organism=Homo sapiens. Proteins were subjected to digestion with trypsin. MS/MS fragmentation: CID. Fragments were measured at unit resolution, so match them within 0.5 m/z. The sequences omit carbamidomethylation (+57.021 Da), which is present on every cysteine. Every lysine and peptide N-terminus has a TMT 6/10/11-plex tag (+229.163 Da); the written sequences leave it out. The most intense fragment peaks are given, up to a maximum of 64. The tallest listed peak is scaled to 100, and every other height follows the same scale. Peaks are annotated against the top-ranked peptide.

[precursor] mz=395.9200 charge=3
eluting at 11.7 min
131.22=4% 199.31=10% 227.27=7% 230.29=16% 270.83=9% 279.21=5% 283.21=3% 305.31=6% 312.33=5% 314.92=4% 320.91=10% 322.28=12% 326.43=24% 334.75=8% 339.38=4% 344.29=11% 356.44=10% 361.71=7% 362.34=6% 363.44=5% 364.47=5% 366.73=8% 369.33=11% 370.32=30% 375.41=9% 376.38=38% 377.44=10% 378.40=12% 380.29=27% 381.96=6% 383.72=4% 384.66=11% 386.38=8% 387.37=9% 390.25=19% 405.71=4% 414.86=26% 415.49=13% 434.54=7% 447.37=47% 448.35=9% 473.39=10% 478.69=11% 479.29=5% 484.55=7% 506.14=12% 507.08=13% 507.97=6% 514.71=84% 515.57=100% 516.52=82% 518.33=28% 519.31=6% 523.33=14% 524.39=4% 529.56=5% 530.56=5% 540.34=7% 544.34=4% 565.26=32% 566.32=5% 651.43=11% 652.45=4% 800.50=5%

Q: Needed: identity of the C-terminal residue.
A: Lysine (K).

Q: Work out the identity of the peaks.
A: {"y1 +K": 376.38, "y2 +A": 447.37, "y3 +A": 518.33, "y6 +PGQ": 800.50, "b1 +R": 386.38, "b3 +PG": 540.34, "b3^2+": 270.83, "b4^2+ +Q": 334.75, "b5^2+ +A": 370.32, "b6^2+ +A": 405.71, "b3-NH3": 523.33, "precursor-H2O^3+": 390.25, "y1 13C": 377.44, "y2 13C": 448.35, "y3 13C": 519.31, "b3-NH3 13C": 524.39}

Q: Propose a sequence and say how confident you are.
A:
#1 RPGQAAK: high

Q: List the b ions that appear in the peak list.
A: b1, b3, b4, b5 and b6.

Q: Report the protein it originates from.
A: Protein transport protein Sec16A (SEC16A, O15027), residues 2090 to 2096.

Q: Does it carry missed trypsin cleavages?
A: There are none.

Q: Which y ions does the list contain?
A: y1, y2, y3 and y6.